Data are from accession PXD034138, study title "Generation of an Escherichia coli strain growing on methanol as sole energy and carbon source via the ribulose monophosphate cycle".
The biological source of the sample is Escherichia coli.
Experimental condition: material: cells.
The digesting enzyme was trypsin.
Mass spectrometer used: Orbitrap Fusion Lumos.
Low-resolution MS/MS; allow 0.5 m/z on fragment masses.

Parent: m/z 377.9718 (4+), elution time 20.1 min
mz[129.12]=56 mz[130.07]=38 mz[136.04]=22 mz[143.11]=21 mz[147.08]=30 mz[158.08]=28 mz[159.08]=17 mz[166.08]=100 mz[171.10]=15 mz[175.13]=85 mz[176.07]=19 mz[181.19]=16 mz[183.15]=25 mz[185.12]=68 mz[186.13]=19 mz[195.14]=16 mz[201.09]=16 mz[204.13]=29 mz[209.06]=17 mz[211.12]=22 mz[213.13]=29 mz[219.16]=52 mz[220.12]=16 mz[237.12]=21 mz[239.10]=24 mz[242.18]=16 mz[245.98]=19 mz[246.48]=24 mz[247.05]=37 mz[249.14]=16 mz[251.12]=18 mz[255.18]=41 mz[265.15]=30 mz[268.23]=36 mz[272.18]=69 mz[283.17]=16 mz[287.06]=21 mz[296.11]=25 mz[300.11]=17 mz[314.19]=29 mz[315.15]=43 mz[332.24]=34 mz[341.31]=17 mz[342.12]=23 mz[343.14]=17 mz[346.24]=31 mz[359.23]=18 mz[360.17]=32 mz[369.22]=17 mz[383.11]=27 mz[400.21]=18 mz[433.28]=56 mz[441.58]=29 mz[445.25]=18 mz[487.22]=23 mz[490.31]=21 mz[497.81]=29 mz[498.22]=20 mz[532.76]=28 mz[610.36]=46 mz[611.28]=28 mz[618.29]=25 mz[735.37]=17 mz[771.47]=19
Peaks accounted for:
175.13: y1
272.18: y2
400.21: y3
610.36: y5
433.28: y7(2+)
497.81: y8(2+)
332.24: y8(3+)
143.11: b2(2+)
158.08: y1-17
Best hit: KRTEEVRPLQPR (almost certain, 99%)
PTMs: none; Chemical formula: C64H113N23O19; Precursor mass error: -0.1 ppm; Intensity explained: 21%; Bond coverage: 7 of 11; Protein: Uncharacterized protein YncE (yncE, Q8X9X2); Location: 133-144; Protein's organism: Escherichia coli; Measured neutral mass: 1507.858 Da